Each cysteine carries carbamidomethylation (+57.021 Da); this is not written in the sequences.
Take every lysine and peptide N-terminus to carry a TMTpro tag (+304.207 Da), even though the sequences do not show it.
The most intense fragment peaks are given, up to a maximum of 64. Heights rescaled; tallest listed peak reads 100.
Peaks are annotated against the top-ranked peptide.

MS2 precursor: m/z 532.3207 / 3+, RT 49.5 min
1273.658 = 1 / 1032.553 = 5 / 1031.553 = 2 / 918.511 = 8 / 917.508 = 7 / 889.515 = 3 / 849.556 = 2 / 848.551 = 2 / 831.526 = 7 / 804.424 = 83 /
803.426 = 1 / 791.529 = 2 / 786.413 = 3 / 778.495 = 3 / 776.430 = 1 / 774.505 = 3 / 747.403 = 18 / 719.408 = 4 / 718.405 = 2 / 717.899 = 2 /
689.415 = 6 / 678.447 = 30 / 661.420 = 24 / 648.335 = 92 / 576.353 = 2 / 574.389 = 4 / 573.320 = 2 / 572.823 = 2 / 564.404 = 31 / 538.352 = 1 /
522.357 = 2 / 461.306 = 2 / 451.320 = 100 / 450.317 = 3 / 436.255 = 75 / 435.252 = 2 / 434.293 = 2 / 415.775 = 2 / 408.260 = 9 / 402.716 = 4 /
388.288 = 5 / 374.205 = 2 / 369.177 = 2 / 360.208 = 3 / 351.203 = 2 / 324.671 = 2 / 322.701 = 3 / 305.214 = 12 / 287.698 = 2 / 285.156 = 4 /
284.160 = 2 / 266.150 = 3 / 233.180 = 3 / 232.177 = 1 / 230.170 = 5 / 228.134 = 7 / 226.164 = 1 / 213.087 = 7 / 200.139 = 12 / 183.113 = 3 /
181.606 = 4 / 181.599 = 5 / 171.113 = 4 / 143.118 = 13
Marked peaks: {"143.12": "internal GL-CO", "171.11": "internal GL", "200.14": "internal LN-CO", "213.09": "internal PD", "226.16": "y1++", "228.13": "internal LN", "285.16": "internal GLN", "305.21": "tag ion", "369.18": "internal PDVG", "408.26": "a1", "434.29": "y1-NH3", "436.26": "b1", "451.32": "y1", "564.40": "y2", "648.34": "b3", "661.42": "y3-NH3", "678.45": "y3", "719.41": "a4", "747.40": "b4", "774.51": "y4-NH3", "776.43": "a5", "786.41": "b5-H2O", "791.53": "y4", "804.42": "b5", "831.53": "y5-NH3", "848.55": "y5", "889.52": "a6", "917.51": "b6", "918.51": "b6 isotope", "1031.55": "b7"}
Suggested sequence: MPDVGLNLK
Est. probability: 0.99
Other contenders: -
PTMs: only the fixed ones
Matched intensity: 86%
Bonds covered: 7 of 8
Organism: Mus musculus
Measured neutral mass: 1593.940 Da

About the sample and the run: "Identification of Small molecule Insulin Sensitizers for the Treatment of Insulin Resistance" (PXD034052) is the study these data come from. Sample species: Mus musculus. Recorded for this sample: multiplex: pooled TMTpro-16plex channels of mixed experimental conditions. Protease for the digest: trypsin. The mass spectrometer used was Orbitrap Eclipse, with HCD as the fragmentation method.